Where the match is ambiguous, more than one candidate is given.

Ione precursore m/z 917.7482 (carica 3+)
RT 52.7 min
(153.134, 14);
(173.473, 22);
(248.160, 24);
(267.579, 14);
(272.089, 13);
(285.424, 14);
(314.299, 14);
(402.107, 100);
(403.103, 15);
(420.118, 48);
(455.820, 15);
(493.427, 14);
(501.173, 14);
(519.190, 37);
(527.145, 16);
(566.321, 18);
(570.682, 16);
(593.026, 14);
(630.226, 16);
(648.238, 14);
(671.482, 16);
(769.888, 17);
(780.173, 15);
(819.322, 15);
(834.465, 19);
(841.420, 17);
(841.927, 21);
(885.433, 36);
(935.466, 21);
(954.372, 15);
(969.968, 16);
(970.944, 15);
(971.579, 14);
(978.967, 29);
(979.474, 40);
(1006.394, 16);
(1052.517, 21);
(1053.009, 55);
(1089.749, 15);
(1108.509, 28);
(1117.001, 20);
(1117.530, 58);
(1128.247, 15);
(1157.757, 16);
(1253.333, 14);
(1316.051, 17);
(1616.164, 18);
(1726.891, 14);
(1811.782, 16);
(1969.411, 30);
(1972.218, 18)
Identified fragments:
248.160: y2
402.107: b4-18
420.118: b4
501.173: b5-18
519.190: b5
630.226: b6-18
648.238: b6
834.465: y8
841.420: y17(2+)
841.927: y17(2+) iso1
935.466: y19(2+)
969.968: y20-18(2+)
978.967: y20(2+)
979.474: y20(2+) iso1
1052.517: y21(2+)
1108.509: y22-17(2+)
Call: (fo)-SC(cam)SGVEFSTSGSSNTDTGKVSGTLETK
Estimated confidence: 40%
Precursor neutral mass: 2750.223 Da

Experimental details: Species sampled: Mus musculus. The digesting enzyme was trypsin. Instrument | Orbitrap Fusion.